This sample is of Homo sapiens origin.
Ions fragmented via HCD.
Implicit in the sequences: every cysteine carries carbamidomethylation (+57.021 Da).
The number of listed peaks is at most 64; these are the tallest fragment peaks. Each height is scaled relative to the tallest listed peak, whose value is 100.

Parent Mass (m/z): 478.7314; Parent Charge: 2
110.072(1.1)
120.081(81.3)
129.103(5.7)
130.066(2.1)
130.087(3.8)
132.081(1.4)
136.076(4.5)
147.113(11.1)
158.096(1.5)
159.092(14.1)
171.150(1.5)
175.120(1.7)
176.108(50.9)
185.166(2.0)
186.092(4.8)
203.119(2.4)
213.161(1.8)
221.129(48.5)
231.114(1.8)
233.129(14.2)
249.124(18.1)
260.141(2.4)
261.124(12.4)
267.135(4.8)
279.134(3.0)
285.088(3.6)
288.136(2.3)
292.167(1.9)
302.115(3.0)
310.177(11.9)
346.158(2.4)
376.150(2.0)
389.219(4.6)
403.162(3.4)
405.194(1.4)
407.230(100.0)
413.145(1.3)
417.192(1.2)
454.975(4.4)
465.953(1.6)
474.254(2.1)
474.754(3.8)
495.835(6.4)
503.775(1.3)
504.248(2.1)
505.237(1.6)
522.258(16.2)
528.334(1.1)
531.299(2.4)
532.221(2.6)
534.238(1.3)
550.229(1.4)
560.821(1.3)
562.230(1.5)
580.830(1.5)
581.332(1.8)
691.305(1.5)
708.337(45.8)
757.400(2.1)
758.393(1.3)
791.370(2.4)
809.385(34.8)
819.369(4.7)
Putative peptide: FTWDPYK
Conf.: almost certain
Alternative assignments: none
Calculated mass: 955.4440 Da; Precursor mass error: +4.5 ppm; Intensity explained: 79%; Bonds covered: 6 of 6; Source protein: Villin-like protein (VILL, O15195); Protein's organism: Homo sapiens; Observed mass: 955.448 Da; Order not fixed by the main ion series: none
What each peak is: 147.113 -> y1, 310.177 -> y2, 407.230 -> y3, 522.258 -> y4, 708.337 -> y5, 809.385 -> y6, 405.194 -> y6(2+), 249.124 -> b2, 550.229 -> b4, 129.103 -> y1-H2O, 130.087 -> y1-NH3, 292.167 -> y2-H2O, 389.219 -> y3-H2O, 504.248 -> y4-H2O, 691.305 -> y5-NH3, 346.158 -> y5-NH3(2+), 791.370 -> y6-H2O, 231.114 -> b2-H2O, 417.192 -> b3-H2O, 532.221 -> b4-H2O, 221.129 -> a2, 233.129 -> int PY-CO, 260.141 -> int TW-CO, 261.124 -> int PY, 288.136 -> int TW, 302.115 -> int WD, 376.150 -> int DPY, 403.162 -> int TWD, 562.230 -> int WDPY, 120.081 -> imm(F), 136.076 -> imm(Y), 159.092 -> imm(W)